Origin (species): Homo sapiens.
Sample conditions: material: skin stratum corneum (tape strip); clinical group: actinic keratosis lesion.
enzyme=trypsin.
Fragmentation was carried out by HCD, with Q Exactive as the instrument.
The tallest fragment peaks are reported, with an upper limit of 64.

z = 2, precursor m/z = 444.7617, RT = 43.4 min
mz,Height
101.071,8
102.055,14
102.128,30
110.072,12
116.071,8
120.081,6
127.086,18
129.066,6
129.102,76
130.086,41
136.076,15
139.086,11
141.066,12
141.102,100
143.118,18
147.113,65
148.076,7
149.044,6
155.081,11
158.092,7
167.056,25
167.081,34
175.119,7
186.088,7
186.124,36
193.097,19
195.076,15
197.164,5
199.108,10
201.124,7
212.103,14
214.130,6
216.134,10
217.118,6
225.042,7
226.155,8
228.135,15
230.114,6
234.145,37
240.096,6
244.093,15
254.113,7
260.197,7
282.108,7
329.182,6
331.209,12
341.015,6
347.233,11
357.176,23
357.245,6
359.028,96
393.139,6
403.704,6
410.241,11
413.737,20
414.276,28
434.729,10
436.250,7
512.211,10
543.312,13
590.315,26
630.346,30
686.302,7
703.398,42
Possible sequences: {"(cam)-KLNEISK": "85%"}
Monoisotopic mass: 887.5076 Da; Cleavages seen: 4 of 6; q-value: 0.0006; Measured neutral mass: 887.509 Da
Annotated peaks: 102.06 immonium E | 129.10 y1-H2O | 130.09 y1-NH3 | 147.11 y1 | 186.12 b1 | 216.13 y2-H2O | 217.12 y2-NH3 | 234.15 y2 | 357.18 internal-LNE | 436.25 p-NH3 2+ | 590.32 y5 | 703.40 y6